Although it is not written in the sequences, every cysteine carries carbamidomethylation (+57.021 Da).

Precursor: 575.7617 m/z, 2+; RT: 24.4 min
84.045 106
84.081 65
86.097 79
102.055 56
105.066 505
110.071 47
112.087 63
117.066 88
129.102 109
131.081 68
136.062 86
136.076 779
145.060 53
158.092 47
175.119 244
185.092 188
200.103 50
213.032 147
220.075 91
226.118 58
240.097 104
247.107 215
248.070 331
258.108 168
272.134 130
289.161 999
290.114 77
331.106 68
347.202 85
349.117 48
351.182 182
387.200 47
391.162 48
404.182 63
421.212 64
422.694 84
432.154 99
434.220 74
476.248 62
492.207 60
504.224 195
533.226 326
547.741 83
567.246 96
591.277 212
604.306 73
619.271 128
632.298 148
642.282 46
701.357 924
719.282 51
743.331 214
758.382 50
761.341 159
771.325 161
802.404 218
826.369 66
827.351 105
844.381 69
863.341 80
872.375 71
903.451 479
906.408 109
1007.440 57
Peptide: SCTTPQEATR
Reliability: 99%
Next best: n/a
Mods: only the fixed ones; Calculated mass: 1149.5084 Da; Precursor mass error: +0.4 ppm; Bonds covered: 7 of 9; Peptide ends: one end was not made by the enzyme; Order taken from the database: S1-C2, A8-T9
Assignments:
y6: 701.357
y8: 903.451
b2: 248.070
y1: 175.119
y7: 802.404
y6++: 351.182
imm E-H2O: 84.045
b4-H2O: 432.154
precursor-NH3++: 567.246
a2: 220.075
y3: 347.202
y5: 604.306
b3-H2O: 331.106
imm R-NH3: 112.087
y4: 476.248
imm E: 102.055
b3: 349.117
y1-NH3: 158.092

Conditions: The sample was sourced from Mus musculus. Recorded for this sample: genotype: wild type. Protease for the digest: trypsin. How were the spectra acquired? On Q Exactive Plus, using HCD.